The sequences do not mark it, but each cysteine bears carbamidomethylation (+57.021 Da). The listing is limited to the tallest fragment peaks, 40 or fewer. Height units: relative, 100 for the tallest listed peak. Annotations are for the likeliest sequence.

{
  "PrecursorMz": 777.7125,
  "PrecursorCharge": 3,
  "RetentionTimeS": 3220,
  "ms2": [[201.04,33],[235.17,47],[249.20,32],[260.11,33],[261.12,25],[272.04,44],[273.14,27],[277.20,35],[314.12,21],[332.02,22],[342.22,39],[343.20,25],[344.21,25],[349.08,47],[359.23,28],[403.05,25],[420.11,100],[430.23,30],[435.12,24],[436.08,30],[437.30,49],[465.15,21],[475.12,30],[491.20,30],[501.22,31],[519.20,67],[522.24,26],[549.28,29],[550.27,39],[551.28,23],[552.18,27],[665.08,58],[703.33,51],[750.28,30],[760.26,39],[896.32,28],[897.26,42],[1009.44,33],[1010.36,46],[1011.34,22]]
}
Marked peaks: y2 +IK 260.11, y4 +SQ 475.12, y6 +DL 703.33, b9 896.32, b10 +I 1009.44
Proposed peptide: ADMHADSPAIFEETLDLSQIK
How sure: good, 90%
Chemical formula: C101H159N25O36S | Bond coverage: 5 of 20 | Protein match: Polyketide synthase PksL (pksL, Q05470) | Protein positions: 114-134 | Taxon: Bacillus subtilis | Neutral mass: 2330.116 Da | Residues the ladder does not order: A1-A9, F11-L15, D16-L17, S18-Q19, I20-K21

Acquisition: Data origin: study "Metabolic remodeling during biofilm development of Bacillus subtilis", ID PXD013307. Sample species: Bacillus subtilis subsp. subtilis NCIB 3610 = ATCC 6051 = DSM 10. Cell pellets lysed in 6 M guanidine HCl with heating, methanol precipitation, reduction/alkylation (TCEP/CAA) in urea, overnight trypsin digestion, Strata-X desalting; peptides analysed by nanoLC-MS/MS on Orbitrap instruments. Recorded for this sample: strain: NCIB 3610; material: pellicle biofilm cells; time: 28 h. Proteins were proteolysed with trypsin. For these spectra the fragmentation method was HCD. Expect fragment mass errors of up to 0.5 m/z.